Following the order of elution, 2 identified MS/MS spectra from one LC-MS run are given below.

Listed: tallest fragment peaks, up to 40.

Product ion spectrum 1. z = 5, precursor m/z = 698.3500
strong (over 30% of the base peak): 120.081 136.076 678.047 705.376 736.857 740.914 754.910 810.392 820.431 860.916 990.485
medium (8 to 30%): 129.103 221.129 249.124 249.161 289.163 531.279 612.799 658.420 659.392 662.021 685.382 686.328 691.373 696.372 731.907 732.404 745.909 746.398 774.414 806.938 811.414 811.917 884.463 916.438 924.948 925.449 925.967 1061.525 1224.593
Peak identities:
- y2 +NR, 289.163
- y5 +KLE, 659.392
- y6 +D, 774.414
- y8 +SE, 990.485
- y9 +A, 1061.525
- y10 +Y, 1224.593
- y10^2, 612.799
- y11^2 +F, 686.328
- y12^2 +T, 736.857
- y13^2 +F, 810.392
- y14^2 +T, 860.916
- y15^2 +Q, 924.948
- b12^2, 705.376
- b13^2 +V, 754.910
- b14^2 +M, 820.431
- b15^2 +Q, 884.463
- y15-NH3^2, 916.438
- b12-H2O^2, 696.372
- b13-H2O^2, 745.909
- b13-NH3^2, 746.398
- b14-NH3^2, 811.917
- int TF-CO, 221.129
- int TF, 249.124
- imm F, 120.081
- imm Y, 136.076
- y15^2 13C, 925.449
First choice: QLHREFLRAGSNVMQTFTFYASEDKLENR [0.98]
Precursor mass error: +1.0 ppm

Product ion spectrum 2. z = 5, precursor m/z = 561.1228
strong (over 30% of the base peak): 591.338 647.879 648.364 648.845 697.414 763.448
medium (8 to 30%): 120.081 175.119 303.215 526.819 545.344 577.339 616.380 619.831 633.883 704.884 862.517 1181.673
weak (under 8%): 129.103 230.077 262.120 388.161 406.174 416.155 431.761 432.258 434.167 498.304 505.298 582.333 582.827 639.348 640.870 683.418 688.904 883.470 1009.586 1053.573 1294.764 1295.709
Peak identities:
- y1 +R, 175.119
- y2 +K, 303.215
- y3 +E, 432.258
- y4 +L, 545.344
- y5 +A, 616.380
- y6 +F, 763.448
- y7 +V, 862.517
- y7^2, 431.761
- y8 +F, 1009.586
- y8^2, 505.298
- y11^2 +DGG, 619.831
- y13^2 +IG, 704.884
- b9^2, 498.304
- b10^2 +G, 526.819
- b11 +E, 1181.673
- b11^2, 591.338
- b12^2 +I, 647.879
- b13^2 +V, 697.414
- b11-H2O^2, 582.333
- b11-NH3^2, 582.827
- b13-NH3^2, 688.904
- int GDG, 230.077
- int GGF, 262.120
- imm F, 120.081
First choice: KGILERLNAGEIVIGDGGFVFALEKR [0.99]
Precursor mass error: +6.3 ppm

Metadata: The analysed material came from Homo sapiens. Peptides were generated by digestion with trypsin. Fragment ions were generated by HCD.